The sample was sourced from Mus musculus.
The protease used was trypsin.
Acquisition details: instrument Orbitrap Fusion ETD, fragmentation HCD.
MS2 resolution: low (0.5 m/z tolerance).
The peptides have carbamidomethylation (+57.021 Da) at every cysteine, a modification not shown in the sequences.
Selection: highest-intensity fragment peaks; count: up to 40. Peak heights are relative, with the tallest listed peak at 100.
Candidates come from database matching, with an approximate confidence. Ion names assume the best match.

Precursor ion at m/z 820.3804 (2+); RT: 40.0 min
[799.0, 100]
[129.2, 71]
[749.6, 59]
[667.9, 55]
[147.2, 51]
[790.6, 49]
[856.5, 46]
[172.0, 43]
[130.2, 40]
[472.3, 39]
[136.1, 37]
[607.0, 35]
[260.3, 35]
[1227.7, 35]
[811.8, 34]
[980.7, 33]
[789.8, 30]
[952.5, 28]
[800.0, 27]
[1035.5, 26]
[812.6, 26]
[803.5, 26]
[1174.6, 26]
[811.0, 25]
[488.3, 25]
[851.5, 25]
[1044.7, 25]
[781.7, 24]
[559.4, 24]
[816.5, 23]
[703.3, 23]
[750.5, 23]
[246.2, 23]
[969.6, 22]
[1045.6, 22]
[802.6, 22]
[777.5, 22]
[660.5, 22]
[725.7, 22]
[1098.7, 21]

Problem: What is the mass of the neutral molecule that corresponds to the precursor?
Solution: The value is 1638.746 Da, the product of (m/z − 1.00728) and 2.

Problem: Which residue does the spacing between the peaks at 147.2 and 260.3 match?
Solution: The separation is 113.1, consistent with leucine or isoleucine (L/I) at residue mass 113.1.

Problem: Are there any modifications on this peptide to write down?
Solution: Yes, the peptide bears carbamylation on the N-terminus.

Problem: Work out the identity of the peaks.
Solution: {"y1-H2O": 129.2, "y12++": 749.6, "y11++": 667.9, "y1": 147.2, "immonium Y": 136.1, "y2": 260.3, "precursor-H2O++": 811.8, "y8": 980.7, "b7": 952.5, "b8-H2O": 1035.5, "y10": 1174.6, "y4": 488.3, "y7": 851.5, "y9++": 559.4, "b5": 660.5}

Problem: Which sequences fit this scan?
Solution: (carb)-VYCGHEYTVNNLK
Estimated probability: 85%
Other contenders: none

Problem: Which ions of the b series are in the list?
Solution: b5 and b7.

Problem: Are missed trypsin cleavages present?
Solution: Zero missed sites.